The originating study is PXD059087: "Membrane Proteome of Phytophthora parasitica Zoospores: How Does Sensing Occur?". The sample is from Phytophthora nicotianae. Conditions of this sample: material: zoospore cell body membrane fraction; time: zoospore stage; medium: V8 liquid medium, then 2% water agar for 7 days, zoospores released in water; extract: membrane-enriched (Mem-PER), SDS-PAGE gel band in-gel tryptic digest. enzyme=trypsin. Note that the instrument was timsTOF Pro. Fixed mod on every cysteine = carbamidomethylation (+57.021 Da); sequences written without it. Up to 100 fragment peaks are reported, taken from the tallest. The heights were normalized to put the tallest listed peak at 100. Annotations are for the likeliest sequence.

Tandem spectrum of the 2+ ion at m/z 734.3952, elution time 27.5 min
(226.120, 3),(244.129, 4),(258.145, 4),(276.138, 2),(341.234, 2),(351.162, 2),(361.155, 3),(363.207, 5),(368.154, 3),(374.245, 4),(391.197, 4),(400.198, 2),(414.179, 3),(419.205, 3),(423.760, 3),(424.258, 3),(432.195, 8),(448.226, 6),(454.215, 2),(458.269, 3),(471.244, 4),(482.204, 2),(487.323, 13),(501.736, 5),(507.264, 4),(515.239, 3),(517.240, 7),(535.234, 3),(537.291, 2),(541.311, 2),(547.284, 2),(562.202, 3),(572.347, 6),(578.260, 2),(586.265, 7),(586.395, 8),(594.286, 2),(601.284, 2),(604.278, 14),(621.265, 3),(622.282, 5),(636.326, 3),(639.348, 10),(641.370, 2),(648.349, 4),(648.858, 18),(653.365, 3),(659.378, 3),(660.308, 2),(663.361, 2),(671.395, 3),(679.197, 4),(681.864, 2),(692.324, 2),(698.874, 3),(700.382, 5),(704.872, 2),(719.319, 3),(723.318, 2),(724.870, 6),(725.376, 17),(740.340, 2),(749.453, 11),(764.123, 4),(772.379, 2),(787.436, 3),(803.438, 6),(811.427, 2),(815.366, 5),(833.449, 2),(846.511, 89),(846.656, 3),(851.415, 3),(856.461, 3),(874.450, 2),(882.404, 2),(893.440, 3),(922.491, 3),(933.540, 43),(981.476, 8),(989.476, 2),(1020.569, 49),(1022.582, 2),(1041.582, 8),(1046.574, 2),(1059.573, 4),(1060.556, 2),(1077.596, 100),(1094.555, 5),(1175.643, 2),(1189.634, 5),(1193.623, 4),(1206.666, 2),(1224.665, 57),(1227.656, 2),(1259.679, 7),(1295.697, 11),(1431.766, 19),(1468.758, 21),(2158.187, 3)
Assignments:
| m/z | ion |
|---|---|
| 374.245 | y3 +VQK |
| 487.323 | y4 +I |
| 586.395 | y5 +V |
| 749.453 | y6 +Y |
| 846.511 | y7 +P |
| 423.760 | y7²⁺ |
| 933.540 | y8 +S |
| 1020.569 | y9 +S |
| 1077.596 | y10 +G |
| 1224.665 | y11 +F |
| 1295.697 | y12 +A |
| 648.349 | y12²⁺ |
| 698.874 | y13²⁺ +T |
| 244.129 | b3 +ATA |
| 391.197 | b4 +F |
| 448.226 | b5 +G |
| 622.282 | b7 +SS |
| 882.404 | b9 +PY |
| 981.476 | b10 +V |
| 1094.555 | b11 +I |
| 1193.623 | b12 +V |
| 258.145 | y2-NH3 |
| 458.269 | y8-H2O²⁺ |
| 1059.573 | y10-H2O |
| 1060.556 | y10-NH3 |
| 1206.666 | y11-H2O |
| 639.348 | y12-H2O²⁺ |
| 226.120 | b3-H2O |
| 517.240 | b6-H2O |
| 604.278 | b7-H2O |
| 594.286 | a7 |
| 725.376 | parent-H2O²⁺ |
| 572.347 | int PYVIV |
Putative IDs: {"ATAFGSSPYVIVQK": "99%"}
Mods: none; Chemical formula: C68H106N16O20; Calculated mass: 1466.7769 Da; Intensity explained: 66%; Bond coverage: 12 of 13